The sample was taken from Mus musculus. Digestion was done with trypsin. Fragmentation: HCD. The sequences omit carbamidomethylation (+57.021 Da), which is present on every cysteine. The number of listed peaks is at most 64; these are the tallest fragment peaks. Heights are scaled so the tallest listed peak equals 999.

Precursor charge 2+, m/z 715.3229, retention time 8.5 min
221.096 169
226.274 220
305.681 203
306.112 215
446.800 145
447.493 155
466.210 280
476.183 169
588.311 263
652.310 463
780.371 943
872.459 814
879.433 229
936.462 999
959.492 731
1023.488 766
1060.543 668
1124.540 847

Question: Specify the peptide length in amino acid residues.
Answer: The peptide is 14 residues long.

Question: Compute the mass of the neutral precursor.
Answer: 1428.631 Da. Working: subtract the proton mass 1.00728 from the m/z, then multiply by 2.

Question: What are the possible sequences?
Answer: {"SAM[Oxidation]TSGVQSVM[Oxidation]GSR": "99%"}

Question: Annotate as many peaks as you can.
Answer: 936.46 [y9+]; 780.37 [y7+]; 1124.54 [y11+]; 872.46 [y9-CH4SO+]; 1023.49 [y10+]; 959.49 [y10-CH4SO+]; 1060.54 [y11-CH4SO+]; 652.31 [y6+]; 466.21 [y4+]; 588.31 [y6-CH4SO+]; 879.43 [y8+]; 306.11 [b3+]; 476.18 [b5-H2O+]

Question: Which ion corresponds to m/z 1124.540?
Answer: The peak at m/z 1124.540 is the ion y11+, which here means the last 11 residues (TSGVQSVMGSR), charge 1+.

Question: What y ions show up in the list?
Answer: y4, y6, y7, y8, y9, y10 and y11.

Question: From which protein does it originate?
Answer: Perilipin-3 (Plin3, Q9DBG5), residues 171 to 184.